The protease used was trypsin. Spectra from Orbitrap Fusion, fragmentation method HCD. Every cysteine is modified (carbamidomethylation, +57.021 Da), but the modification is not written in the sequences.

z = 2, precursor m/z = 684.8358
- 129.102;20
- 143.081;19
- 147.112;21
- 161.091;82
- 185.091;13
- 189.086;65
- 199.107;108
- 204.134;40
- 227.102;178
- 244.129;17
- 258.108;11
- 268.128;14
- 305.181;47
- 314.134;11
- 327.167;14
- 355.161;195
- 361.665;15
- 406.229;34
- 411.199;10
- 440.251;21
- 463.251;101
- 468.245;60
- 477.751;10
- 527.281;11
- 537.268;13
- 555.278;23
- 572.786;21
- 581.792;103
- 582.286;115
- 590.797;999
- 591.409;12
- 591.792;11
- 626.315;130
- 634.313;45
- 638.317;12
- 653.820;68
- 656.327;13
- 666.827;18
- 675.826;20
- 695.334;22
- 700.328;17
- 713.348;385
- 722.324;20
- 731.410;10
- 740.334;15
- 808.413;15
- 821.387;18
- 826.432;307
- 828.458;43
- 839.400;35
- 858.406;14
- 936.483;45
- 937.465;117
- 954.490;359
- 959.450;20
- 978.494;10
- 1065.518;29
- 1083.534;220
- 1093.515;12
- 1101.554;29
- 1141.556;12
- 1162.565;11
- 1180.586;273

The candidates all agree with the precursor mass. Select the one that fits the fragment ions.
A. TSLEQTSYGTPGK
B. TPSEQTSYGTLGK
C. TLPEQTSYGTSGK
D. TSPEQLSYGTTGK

Choice D (TSPEQLSYGTTGK). Counting the matched b and y ions gives 6 for A, 8 for B, 3 for C and 16 for D.

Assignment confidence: confident
Peaks accounted for:
  129.10 y1-H2O
  147.11 y1
  161.09 a2
  185.09 int. SP
  189.09 b2
  199.11 int. PE-CO
  204.13 y2
  227.10 int. PE
  258.11 int. EQ
  268.13 b3-H2O
  305.18 y3
  314.13 int. SPE
  355.16 int. PEQ
  406.23 y4
  463.25 y5
  468.25 int. PEQL
  477.75 y9²⁺
  555.28 int. PEQLS
  581.79 y11-H2O²⁺
  582.29 y11-NH3²⁺
  590.80 y11²⁺
  626.32 y6
  634.31 y12²⁺
  638.32 b6-H2O
  656.33 b6
  675.83 parent-H2O²⁺
  695.33 y7-H2O
  713.35 y7
  808.41 y8-H2O
  826.43 y8
  936.48 y9-H2O
  937.47 y9-NH3
  954.49 y9
  1065.52 y10-H2O
  1083.53 y10
  1162.57 y11-H2O
  1180.59 y11
Another precursor seems to contribute: HASASQGTVIGESPAAGQSVAK, 3+, precursor 685.02. Ions: y8 731.41, b8 740.33, y9 828.46, b9 839.40, y12 1101.55